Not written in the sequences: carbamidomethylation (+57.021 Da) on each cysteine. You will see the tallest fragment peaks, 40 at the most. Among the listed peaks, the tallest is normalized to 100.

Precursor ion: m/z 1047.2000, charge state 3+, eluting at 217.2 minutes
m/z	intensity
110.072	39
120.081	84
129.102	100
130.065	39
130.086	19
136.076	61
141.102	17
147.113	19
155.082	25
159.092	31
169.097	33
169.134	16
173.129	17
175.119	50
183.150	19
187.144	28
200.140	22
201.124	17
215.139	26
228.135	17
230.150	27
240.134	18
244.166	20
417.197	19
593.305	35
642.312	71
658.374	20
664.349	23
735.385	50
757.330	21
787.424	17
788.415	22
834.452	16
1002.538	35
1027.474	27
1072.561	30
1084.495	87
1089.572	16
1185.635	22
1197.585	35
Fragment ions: 110.07 [imm(H)], 175.12 [y1], 228.14 [int. LGG], 417.20 [b4], 642.31 [y5], 658.37 [b6], 735.39 [b14++], 757.33 [y6], 787.42 [b7], 1027.47 [y10], 1072.56 [b10], 1084.50 [y11], 1185.64 [b11], 1197.59 [y12]
Possible sequences:
#1 SDITKLEVDAIVNAANSSLLGGGGVDGCIHR isolated at M+1 (85%)
Chemical formula: C131H220N40O47S
Calculated monoisotopic mass: 3137.5775 Da
Share of listed intensity explained: 39%
Bonds covered: 12 of 30
Order not shown by the fragments: S1-T4, K5-L6, V8-A10, V12-A14, A15-L19, G22-V25, G27-H30

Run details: Sample from Homo sapiens. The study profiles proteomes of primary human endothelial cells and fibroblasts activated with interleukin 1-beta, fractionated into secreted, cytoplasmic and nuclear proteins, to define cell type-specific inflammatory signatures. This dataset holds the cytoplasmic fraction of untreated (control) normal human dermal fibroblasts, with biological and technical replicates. The sample: material: primary fibroblasts; treatment: untreated control; extract: cytoplasmic fraction; method: LC-MS/MS data-dependent, Q Exactive, label-free. Protein cleavage by trypsin. Fragmentation was done with HCD.